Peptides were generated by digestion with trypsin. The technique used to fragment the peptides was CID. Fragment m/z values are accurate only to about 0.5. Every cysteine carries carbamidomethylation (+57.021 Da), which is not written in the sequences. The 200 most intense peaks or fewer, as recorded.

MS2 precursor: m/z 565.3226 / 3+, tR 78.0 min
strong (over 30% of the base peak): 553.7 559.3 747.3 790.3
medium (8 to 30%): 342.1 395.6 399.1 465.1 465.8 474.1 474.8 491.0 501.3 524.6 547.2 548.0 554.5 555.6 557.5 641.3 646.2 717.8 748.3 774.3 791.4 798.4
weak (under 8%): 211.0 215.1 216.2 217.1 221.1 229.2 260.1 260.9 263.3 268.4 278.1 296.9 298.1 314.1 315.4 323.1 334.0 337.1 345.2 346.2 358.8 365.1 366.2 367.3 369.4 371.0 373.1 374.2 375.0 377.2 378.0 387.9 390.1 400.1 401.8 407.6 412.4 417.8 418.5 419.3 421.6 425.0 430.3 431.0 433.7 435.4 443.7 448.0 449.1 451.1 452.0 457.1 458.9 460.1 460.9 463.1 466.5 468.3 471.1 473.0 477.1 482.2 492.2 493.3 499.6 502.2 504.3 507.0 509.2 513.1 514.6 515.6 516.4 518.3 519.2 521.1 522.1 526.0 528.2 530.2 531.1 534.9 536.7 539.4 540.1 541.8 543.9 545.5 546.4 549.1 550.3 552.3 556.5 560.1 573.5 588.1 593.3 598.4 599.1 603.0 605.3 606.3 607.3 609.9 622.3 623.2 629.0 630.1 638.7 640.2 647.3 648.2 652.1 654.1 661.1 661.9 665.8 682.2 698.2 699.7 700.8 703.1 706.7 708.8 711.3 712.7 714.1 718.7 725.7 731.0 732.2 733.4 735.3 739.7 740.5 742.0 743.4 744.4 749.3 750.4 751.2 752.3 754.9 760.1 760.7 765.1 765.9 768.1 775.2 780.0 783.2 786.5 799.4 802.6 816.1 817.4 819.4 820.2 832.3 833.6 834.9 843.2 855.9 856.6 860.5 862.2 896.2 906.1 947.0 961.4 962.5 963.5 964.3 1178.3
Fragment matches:
y_2	260.1
y_3	373.1
y_4	559.3
y_5	646.2
y_6	747.3
y_7	860.5
y_8	961.4
b_5	605.3
b_8^2	474.8
b_9^2	524.6
b_12^2	717.8
b_13^2	774.3
b_8-H2O^2	465.1
b_5 M+1	606.3
y_5 M+1	647.3
y_6 M+1	748.3
Match: SKFEIQTLTSWLLK
Chance of being right: 99%
PTMs: none; Calculated monoisotopic mass: 1692.9451 Da; Precursor mass error: +0.5 ppm; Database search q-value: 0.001; Neutral mass: 1692.946 Da